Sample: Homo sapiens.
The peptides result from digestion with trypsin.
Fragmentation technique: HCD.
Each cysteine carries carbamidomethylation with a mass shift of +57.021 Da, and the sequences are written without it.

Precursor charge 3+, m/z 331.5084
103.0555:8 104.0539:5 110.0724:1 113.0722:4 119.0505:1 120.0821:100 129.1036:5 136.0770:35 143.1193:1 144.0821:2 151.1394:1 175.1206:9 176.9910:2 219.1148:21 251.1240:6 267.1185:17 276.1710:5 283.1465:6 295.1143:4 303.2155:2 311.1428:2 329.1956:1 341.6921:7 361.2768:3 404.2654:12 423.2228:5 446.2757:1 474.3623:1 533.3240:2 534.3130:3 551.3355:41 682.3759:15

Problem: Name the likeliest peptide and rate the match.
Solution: FYMFTKR - confident, 99%

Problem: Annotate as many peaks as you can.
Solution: 120.08 = imm. F; 551.34 = y4; 136.08 = imm. Y; 267.12 = int(YM-CO); 682.38 = y5; 404.27 = y3; 175.12 = y1; 341.69 = y5^2+; 283.15 = a2; 423.22 = y6^2+; 104.05 = imm. M; 276.17 = y4^2+; 295.11 = int(YM); 534.31 = y4-NH3; 303.22 = y2; 533.32 = y4-H2O; 311.14 = b2

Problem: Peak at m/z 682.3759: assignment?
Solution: The ion observed at m/z 682.3759 is y5. It represents the last 5 residues (MFTKR), charge 1+.

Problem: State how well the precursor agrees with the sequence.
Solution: That is an error of +8.5 ppm, since the calculated m/z is 331.5056.

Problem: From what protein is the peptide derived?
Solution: Peptidylprolyl isomerase domain and WD repeat-containing protein 1 (PPWD1, Q96BP3), residues 448 to 454.

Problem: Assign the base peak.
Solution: mz=120.0821; ion=imm. F; description=the immonium ion of phenylalanine